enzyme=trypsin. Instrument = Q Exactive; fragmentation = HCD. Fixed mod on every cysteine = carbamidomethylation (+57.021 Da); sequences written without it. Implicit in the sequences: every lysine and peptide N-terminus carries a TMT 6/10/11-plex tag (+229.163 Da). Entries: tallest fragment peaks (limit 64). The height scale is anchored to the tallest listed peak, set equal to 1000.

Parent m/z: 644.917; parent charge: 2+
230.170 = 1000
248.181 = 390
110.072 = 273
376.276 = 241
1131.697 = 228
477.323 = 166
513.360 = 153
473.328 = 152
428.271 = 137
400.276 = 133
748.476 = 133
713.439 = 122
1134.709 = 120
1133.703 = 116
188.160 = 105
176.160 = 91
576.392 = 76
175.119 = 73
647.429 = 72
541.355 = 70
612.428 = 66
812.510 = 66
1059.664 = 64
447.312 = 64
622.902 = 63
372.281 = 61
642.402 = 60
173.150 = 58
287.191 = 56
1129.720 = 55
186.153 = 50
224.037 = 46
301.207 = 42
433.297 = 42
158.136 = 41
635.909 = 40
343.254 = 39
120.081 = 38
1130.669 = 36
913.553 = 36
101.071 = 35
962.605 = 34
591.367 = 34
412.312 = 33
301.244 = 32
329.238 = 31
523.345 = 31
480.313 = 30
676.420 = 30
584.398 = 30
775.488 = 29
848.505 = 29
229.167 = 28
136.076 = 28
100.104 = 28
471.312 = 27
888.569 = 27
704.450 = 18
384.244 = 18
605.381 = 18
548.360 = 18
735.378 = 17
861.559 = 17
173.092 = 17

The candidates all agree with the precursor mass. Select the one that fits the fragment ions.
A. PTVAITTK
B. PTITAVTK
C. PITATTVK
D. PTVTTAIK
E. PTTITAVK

Candidate B: PTITAVTK. Matching the b and y ions to the spectrum gives 7 for A, 13 for B, 7 for C, 5 for D and 7 for E.

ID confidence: 99%
Interpreted peaks: tag ion = 230.170 | y(1) = 376.276 | a(2) = 400.276 | b(2) = 428.271 | y(2) = 477.323 | a(3) = 513.360 | b(3)-H2O = 523.345 | b(3) = 541.355 | y(3) = 576.392 | precursor-H2O++ = 635.909 | b(4) = 642.402 | y(4) = 647.429 | b(5) = 713.439 | y(5) = 748.476 | b(6) = 812.510 | y(6) = 861.559 | b(7) = 913.553 | y(7) = 962.605